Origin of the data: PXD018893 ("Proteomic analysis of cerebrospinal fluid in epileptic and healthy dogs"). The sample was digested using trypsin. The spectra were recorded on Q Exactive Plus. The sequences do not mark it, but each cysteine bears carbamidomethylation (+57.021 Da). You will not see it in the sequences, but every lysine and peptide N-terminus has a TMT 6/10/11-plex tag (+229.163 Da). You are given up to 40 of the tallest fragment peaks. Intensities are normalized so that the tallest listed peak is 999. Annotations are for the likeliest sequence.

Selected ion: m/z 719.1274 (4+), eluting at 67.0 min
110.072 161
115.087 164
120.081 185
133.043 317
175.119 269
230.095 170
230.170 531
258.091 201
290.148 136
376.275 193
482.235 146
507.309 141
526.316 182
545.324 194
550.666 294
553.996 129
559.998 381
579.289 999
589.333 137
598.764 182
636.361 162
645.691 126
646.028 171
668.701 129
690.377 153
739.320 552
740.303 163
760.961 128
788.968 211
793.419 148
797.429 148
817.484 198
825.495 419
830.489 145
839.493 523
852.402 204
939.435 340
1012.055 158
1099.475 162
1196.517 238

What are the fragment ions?
175.119 (y(1)), 482.235 (y(4)), 579.289 (y(5)), 290.148 (y(5)²⁺), 739.320 (y(6)), 852.402 (y(7)), 939.435 (y(8)), 1099.475 (y(9)), 1196.517 (y(10)), 598.764 (y(10)²⁺), 507.309 (b(7)³⁺), 788.968 (b(8)²⁺), 526.316 (b(8)³⁺), 839.493 (b(9)²⁺), 559.998 (b(9)³⁺), 645.691 (b(11)³⁺), 830.489 (b(9)-H2O²⁺), 230.095 (int PC-CO), 258.091 (int PC), 133.043 (immonium C(cam)), 230.170 (tag ion), 646.028 (b(11)³⁺+i)

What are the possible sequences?
* GKKPYEEGTPCSLCPSGYR [very high, 99%]

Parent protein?
Peptidase inhibitor 16 (PI16, A0A8P0N4L7), residues 170 to 188; the same sequence is also encoded elsewhere (other genes: 1).

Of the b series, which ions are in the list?
b7, b8, b9 and b11.

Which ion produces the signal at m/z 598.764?
The peak at m/z 598.764 is y(10)²⁺: the last 10 residues (PCSLCPSGYR), charge 2+.